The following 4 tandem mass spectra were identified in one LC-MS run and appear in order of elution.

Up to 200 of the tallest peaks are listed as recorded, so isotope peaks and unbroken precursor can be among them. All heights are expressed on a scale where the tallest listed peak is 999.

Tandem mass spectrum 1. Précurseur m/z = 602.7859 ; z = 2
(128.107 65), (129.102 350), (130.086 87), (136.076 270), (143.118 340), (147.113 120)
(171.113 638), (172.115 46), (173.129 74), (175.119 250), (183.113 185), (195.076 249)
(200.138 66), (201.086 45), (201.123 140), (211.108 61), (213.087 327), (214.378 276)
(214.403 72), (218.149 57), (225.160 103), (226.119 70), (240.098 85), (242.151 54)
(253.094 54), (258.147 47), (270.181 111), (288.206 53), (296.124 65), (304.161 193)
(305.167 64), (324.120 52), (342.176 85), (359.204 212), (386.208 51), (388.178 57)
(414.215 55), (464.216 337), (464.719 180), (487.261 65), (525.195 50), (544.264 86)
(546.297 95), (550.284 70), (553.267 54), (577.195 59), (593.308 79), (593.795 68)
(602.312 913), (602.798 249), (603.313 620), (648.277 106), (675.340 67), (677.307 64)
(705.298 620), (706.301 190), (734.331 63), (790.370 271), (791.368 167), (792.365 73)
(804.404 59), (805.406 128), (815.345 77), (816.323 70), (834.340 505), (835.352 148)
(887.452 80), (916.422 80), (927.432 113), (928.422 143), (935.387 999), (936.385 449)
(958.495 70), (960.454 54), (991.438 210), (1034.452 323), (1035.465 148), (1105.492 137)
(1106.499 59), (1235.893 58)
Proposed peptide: VAVTEGC[+58.0055]QPSR, probability 90%
Protein match: Filamin-B (Flnb, Q80X90); Residues: 1320-1330; Observed mass: 1203.557 Da
What each peak is: [(935.387, "y8"), (171.113, "b2"), (705.298, "y6"), (834.340, "y7"), (936.385, "y8 13C"), (143.118, "a2"), (1034.452, "y9"), (175.119, "y1"), (359.204, "y3"), (706.301, "y6 13C"), (183.113, "int VT-H2O"), (201.123, "int VT"), (1105.492, "y10"), (270.181, "b3"), (648.277, "y5"), (342.176, "y3-NH3"), (173.129, "int VT-CO"), (816.323, "y7-H2O"), (226.119, "int QP"), (487.261, "y4"), (1106.499, "y10 13C"), (172.115, "b2 13C")]

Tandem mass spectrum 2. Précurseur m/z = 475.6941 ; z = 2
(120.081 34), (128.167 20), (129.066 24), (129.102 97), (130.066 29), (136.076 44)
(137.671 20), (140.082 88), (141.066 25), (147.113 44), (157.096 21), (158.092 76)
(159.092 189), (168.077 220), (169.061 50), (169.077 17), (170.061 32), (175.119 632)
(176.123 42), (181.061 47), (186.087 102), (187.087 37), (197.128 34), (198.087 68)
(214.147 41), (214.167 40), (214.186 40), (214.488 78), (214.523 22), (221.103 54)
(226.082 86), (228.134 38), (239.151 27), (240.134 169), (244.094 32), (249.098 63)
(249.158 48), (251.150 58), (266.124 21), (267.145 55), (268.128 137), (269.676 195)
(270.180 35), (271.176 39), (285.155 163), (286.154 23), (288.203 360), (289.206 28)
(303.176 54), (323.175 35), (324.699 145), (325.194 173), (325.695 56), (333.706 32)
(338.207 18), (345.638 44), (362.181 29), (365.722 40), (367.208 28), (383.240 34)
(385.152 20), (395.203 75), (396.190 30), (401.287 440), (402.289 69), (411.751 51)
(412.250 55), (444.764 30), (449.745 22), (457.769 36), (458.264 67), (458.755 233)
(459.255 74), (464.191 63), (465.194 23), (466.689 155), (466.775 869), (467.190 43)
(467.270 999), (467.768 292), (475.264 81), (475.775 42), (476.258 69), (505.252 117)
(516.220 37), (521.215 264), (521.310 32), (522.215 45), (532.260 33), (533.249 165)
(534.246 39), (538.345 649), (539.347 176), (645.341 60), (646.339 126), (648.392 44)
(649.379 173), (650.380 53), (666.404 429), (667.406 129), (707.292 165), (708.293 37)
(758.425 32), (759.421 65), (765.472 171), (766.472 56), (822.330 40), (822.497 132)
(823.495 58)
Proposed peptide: QDWGC[+58.0055]QR, probability 90%
Protein match: Unconventional myosin-Ig (Myo1g, Q5SUA5); Residues: 833-839; Observed mass: 949.374 Da
What each peak is: [(175.119, "y1"), (521.215, "y4"), (159.092, "W immonium"), (707.292, "y5"), (466.689, "prec-H2O 2+"), (226.082, "b2-H2O"), (158.092, "y1-NH3"), (464.191, "y3"), (303.176, "y2"), (522.215, "y4 13C"), (345.638, "y5-NH3 2+"), (467.190, "prec-H2O 2+ 13C"), (176.123, "y1 13C"), (822.330, "y6"), (708.293, "y5 13C"), (244.094, "b2"), (465.194, "y3 13C"), (286.154, "y2-NH3")]
Likely interfering peptide: QGVQHLLR/2 at m/z 475.78, with b2 186.087, b3 285.155, y2 288.203, y3 401.287, y4 538.345, y5 666.404, y6 765.472, y7 822.497

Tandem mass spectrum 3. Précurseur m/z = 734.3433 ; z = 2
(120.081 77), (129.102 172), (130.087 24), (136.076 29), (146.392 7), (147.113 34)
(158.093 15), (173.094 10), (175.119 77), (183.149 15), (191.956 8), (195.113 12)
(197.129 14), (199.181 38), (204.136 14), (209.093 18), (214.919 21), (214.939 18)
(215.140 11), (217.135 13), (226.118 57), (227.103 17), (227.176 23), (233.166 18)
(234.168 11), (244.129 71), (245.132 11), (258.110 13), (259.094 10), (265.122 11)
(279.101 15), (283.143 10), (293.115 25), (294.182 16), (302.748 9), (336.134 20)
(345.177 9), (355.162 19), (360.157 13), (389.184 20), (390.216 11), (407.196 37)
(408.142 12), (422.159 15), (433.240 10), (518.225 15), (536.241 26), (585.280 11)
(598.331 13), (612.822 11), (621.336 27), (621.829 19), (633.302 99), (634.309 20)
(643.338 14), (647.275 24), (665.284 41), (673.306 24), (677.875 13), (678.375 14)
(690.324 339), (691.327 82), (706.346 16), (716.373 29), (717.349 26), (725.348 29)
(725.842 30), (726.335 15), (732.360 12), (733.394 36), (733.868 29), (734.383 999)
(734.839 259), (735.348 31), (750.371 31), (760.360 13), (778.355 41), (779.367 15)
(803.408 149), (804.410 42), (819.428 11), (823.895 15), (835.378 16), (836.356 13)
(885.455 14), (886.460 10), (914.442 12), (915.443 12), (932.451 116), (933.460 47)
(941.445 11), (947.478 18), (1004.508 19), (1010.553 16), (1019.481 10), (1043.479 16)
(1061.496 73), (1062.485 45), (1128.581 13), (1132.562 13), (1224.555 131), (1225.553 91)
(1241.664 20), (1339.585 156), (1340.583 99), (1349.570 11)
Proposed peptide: KDYEEIGPSIC[+58.0055]R, probability 90%
Protein match: Actin-related protein 3 (Actr3, Q99JY9); Residues: 398-409; Observed mass: 1466.672 Da
What each peak is: [(690.324, "y6"), (1339.585, "y11"), (803.408, "y7"), (1224.555, "y10"), (932.451, "b8"), (1340.583, "y11 13C"), (633.302, "y5"), (1225.553, "y10 13C"), (691.327, "y6 13C"), (175.119, "y1"), (1061.496, "y9"), (244.129, "b2"), (226.118, "b2-H2O"), (933.460, "b8 13C"), (804.410, "y7 13C"), (778.355, "b6"), (665.284, "b5"), (407.196, "b3"), (750.371, "a6"), (725.842, "prec-NH3 2+"), (136.076, "Y immonium"), (725.348, "prec-H2O 2+"), (536.241, "b4"), (293.115, "int YE"), (673.306, "y6-NH3"), (647.275, "b11 2+"), (634.309, "y5 13C"), (389.184, "b3-H2O"), (336.134, "y2"), (227.103, "b2-NH3"), (1043.479, "y9-H2O"), (835.378, "b7"), (422.159, "int YEE"), (518.225, "b4-H2O"), (158.093, "y1-NH3"), (1132.562, "b10"), (760.360, "b6-H2O"), (914.442, "b8-H2O"), (408.142, "int DYE"), (915.443, "b8-H2O 13C"), (245.132, "b2 13C"), (1019.481, "b9"), (259.094, "int EE")]

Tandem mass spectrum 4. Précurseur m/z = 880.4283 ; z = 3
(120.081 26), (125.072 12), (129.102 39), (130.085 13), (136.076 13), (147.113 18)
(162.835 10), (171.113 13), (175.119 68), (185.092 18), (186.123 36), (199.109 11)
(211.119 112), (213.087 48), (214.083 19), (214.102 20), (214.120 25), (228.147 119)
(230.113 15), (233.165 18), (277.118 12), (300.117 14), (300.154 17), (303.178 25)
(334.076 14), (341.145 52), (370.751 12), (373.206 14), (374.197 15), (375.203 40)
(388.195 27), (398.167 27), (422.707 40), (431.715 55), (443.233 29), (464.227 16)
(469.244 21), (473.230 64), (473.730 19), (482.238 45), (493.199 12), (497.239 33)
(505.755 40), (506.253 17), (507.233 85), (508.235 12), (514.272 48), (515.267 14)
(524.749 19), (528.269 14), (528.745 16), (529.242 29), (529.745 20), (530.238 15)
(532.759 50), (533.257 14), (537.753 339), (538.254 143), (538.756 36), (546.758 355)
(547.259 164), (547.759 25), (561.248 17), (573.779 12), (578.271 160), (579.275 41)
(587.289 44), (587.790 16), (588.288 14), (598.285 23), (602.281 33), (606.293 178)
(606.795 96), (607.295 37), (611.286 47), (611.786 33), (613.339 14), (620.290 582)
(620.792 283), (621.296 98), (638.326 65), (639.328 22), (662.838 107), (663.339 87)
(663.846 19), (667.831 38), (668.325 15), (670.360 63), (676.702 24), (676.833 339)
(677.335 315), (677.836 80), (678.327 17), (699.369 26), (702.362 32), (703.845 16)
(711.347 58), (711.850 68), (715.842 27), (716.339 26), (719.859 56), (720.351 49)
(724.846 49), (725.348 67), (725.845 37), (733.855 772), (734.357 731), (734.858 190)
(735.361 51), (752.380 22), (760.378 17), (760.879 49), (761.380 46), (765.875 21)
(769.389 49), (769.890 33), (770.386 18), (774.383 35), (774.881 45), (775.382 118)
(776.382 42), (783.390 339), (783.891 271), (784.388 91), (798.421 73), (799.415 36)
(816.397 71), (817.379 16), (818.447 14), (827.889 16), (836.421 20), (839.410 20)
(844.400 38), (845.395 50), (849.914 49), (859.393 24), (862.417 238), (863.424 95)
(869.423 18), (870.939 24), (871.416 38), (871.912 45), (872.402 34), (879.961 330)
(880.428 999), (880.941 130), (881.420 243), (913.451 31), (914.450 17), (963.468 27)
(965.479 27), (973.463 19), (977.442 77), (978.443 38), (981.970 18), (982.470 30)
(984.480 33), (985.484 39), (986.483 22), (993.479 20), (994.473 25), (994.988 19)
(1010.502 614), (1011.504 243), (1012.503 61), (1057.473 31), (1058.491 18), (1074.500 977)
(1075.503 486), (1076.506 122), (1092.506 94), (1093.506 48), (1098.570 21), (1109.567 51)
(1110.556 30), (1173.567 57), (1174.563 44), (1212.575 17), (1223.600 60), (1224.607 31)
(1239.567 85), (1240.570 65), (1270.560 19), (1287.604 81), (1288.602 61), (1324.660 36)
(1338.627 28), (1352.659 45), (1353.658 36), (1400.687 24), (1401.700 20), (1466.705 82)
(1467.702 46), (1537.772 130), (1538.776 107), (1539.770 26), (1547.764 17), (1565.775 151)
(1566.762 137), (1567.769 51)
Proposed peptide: ARPPSEHSTEFLNVPDQGVAGM(ox)QR, probability 99%
Calculated mass: 2638.2558 Da; Mass error: +2.8 ppm; Protein match: Unconventional myosin-If (Myo1f, P70248); Residues: 999-1022; Observed mass: 2638.263 Da
What each peak is: [(880.428, "prec 3+"), (1074.500, "y10"), (733.855, "b13 2+"), (734.357, "b13 2+ 13C"), (1010.502, "y10-CH4SO"), (620.290, "b11 2+"), (1075.503, "y10 13C"), (546.758, "b10 2+"), (783.390, "b14 2+"), (537.753, "y10 2+"), (676.833, "b12 2+"), (677.335, "b12 2+ 13C"), (620.792, "b11 2+ 13C"), (783.891, "b14 2+ 13C"), (1011.504, "y10-CH4SO 13C"), (862.417, "b8"), (734.858, "b13 2+ 13C2"), (547.259, "b10 2+ 13C"), (578.271, "y5"), (1565.775, "b14"), (538.254, "y10 2+ 13C"), (1537.772, "a14"), (1076.506, "y10 13C2"), (228.147, "b2"), (775.382, "b7"), (211.119, "b2-NH3"), (1538.776, "a14 13C"), (621.296, "b11 2+ 13C2"), (863.424, "b8 13C"), (1092.506, "b10"), (784.388, "b14 2+ 13C2"), (1239.567, "b11"), (507.233, "y4"), (1466.705, "b13"), (1287.604, "y12"), (677.836, "b12 2+ 13C2"), (977.442, "y9"), (798.421, "y8-CH4SO"), (175.119, "y1"), (725.348, "b13-NH3 2+"), (1240.570, "b11 13C"), (638.326, "b6"), (473.230, "b9-H2O 2+"), (670.360, "y7-CH4SO"), (1012.503, "y10-CH4SO 13C2"), (1288.602, "y12 13C"), (1173.567, "y11"), (431.715, "b8 2+"), (341.145, "int PDQ"), (1109.567, "y11-CH4SO"), (735.361, "b13 2+ 13C3"), (845.395, "b8-NH3"), (724.846, "b13-H2O 2+"), (213.087, "int PD"), (1093.506, "b10 13C"), (514.272, "y5-CH4SO"), (611.286, "b11-H2O 2+"), (1467.702, "b13 13C"), (774.881, "b14-NH3 2+"), (1352.659, "b12"), (482.238, "b9 2+"), (587.289, "y11 2+"), (1174.563, "y11 13C"), (776.382, "b7 13C"), (579.275, "y5 13C"), (375.203, "int FLN"), (422.707, "b8-H2O 2+"), (505.755, "y10-CH4SO 2+"), (844.400, "b8-H2O"), (667.831, "b12-H2O 2+"), (978.443, "y9 13C"), (725.845, "b13-NH3 2+ 13C"), (186.123, "int NV-CO"), (538.756, "y10 2+ 13C2"), (1324.660, "a12"), (1353.658, "b12 13C"), (774.383, "y14 2+"), (611.786, "b11-H2O 2+ 13C"), (497.239, "int PDQGV"), (1057.473, "y10-NH3"), (913.451, "y9-CH4SO"), (982.470, "b18 2+ 13C"), (443.233, "y4-CH4SO"), (529.242, "y10-NH3 2+"), (398.167, "int PDQG"), (963.468, "b9"), (388.195, "b7 2+"), (120.081, "F immonium"), (1539.770, "a14 13C2"), (547.759, "b10 2+ 13C2"), (303.178, "y2"), (214.120, "int NV"), (1400.687, "y13"), (639.328, "b6 13C"), (765.875, "y14-NH3 2+"), (529.745, "y10-NH3 2+ 13C"), (1401.700, "y13 13C"), (973.463, "b18-NH3 2+"), (473.730, "b9-H2O 2+ 13C"), (185.092, "int PS"), (981.970, "b18 2+"), (506.253, "y10-CH4SO 2+ 13C"), (914.450, "y9-CH4SO 13C"), (561.248, "y5-NH3"), (1547.764, "y14"), (587.790, "y11 2+ 13C"), (528.745, "y10-H2O 2+"), (588.288, "y11 2+ 13C2"), (613.339, "y6-CH4SO"), (171.113, "int VA"), (277.118, "int EF"), (508.235, "y4 13C")]

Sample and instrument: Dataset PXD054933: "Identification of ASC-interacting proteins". The biological source of the sample is Mus musculus. Immunoprecipitation-mass spectrometry with an anti-ASC antibody was used to find proteins that interact with ASC during NLRP3 inflammasome stimulation. Wild-type and Asc knockout mouse bone marrow-derived macrophages were stimulated with LPS and ATP. The knockout IP serves as the background control. The sample: material: bone marrow-derived macrophages; genotype: wild type; treatment: LPS plus ATP; dose: LPS 500 ng/mL, ATP 5 mM; extract: anti-ASC immunoprecipitation. Enzyme: trypsin. Instrument: Q Exactive HF, HCD.